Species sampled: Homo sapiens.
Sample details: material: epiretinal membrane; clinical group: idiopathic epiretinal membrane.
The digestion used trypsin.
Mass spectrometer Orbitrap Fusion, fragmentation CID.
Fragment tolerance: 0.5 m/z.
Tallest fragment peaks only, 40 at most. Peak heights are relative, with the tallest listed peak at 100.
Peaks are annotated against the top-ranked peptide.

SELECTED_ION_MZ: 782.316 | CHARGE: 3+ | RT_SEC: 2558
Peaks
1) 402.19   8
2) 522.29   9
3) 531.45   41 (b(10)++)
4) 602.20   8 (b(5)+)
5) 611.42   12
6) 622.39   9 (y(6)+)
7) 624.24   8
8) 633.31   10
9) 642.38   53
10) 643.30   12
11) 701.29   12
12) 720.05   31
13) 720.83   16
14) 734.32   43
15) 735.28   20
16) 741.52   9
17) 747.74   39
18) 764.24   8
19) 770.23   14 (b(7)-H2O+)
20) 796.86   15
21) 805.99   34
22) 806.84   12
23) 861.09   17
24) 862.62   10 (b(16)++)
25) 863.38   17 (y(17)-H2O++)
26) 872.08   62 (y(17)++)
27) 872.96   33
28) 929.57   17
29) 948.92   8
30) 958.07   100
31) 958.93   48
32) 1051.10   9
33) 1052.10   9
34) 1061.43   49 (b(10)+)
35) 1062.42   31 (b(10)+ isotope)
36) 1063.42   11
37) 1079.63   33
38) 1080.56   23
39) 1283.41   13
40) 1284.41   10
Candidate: ENENDGESSVGTNM(+15.99)GWADAM(+15.99)AK (prob. 0.60)